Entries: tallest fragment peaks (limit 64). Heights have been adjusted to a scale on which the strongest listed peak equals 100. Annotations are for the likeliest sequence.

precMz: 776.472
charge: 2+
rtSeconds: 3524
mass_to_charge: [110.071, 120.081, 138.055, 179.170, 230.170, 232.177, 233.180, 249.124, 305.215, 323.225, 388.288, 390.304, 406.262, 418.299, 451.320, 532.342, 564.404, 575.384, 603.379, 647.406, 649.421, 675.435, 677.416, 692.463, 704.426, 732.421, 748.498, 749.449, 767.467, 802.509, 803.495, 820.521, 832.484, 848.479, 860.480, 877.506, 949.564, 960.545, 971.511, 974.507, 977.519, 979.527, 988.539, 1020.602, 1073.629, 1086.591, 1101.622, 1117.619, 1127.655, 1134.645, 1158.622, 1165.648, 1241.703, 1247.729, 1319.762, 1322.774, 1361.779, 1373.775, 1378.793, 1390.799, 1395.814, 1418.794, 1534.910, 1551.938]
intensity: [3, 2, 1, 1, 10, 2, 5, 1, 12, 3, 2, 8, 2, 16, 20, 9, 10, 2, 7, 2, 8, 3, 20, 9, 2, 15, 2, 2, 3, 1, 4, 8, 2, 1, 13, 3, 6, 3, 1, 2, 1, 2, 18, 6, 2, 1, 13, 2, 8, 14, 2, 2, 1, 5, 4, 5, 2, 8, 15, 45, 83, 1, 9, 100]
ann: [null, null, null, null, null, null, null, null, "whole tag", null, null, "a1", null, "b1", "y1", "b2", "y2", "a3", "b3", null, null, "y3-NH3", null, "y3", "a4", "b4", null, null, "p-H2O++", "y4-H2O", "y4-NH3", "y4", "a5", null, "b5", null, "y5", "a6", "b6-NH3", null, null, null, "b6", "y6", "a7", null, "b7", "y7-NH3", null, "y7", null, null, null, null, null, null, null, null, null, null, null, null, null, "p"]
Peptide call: (tmtpro)-INAEQQLK(tmtpro) [99%]
Modifications: a TMTpro tag on the N-terminus and a TMTpro tag on K8; Elemental formula: C56[13C]14H120N14[15N]4O20; Calculated monoisotopic mass: 1550.9277 Da; Backbone bonds with an ion: 7 of 7; Source protein: Citron rho-interacting kinase (Cit, E9PSL7); Position in protein: 629-636; Species: Rattus norvegicus; Stretches of unproven order: none

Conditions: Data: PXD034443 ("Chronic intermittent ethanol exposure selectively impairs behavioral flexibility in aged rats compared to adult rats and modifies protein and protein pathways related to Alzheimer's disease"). The sample was obtained from Rattus norvegicus. Sample conditions: material: hippocampus; time: young adult (8 weeks old at start); tmt mix: ethanol gavage and water gavage rats; fraction: 4. The proteins had been digested by trypsin. The instrument used was Q Exactive HF.